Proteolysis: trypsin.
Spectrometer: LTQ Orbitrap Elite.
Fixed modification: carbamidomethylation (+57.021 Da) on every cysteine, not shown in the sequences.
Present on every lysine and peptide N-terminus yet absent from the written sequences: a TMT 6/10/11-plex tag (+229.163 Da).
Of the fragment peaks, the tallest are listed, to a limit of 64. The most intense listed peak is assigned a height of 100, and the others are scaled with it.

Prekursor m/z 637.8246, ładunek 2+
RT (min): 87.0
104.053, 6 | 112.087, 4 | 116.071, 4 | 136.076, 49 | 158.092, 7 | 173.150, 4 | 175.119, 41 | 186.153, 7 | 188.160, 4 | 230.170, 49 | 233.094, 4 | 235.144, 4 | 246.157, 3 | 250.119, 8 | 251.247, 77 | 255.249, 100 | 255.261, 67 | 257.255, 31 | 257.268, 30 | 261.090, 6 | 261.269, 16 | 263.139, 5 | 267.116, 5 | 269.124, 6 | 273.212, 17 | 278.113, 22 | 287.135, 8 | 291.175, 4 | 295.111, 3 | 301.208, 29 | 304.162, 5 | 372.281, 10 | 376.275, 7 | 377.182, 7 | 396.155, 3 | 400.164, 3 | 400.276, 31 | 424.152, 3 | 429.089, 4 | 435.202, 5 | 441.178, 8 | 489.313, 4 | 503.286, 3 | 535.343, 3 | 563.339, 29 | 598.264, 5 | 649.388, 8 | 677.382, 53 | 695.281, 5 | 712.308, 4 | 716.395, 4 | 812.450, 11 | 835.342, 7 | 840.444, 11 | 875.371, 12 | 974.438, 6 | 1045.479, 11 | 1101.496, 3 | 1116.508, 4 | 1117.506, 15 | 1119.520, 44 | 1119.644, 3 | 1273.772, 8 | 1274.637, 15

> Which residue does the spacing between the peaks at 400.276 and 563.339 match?
Gap of 163.063 observed, consistent with residue mass 163.063 for tyrosine (Y).

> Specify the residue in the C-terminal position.
Arginine (R)

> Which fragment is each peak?
175.119 y1+ +R, 304.162 y2+ +E, 435.202 y3+ +M, 598.264 y4+ +Y, 712.308 y5+ +N, 875.371 y6+ +Y, 974.438 y7+ +V, 301.208 b1+ +A, 400.276 b2+ +V, 563.339 b3+ +Y, 677.382 b4+ +N, 840.444 b5+ +Y, 158.092 y1-NH3+, 287.135 y2-NH3+, 695.281 y5-NH3+, 273.212 a1+, 372.281 a2+, 535.343 a3+, 649.388 a4+, 812.450 a5+, 1274.637 precursor+, 377.182 int VYN, 424.152 int YME, 441.178 int YNY, 104.053 Imm-M, 112.087 Imm-R-NH3, 136.076 Imm-Y, 230.170 tag ion

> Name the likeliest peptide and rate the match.
AVYNYMER
Probability correct: 99%

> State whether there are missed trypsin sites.
No missed cleavages.

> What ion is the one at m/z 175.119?
The peak at m/z 175.119 belongs to y1+, i.e. the last residue (R), charge 1+.

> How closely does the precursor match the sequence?
By calculation the m/z is 637.8237, which means an error of +1.4 ppm.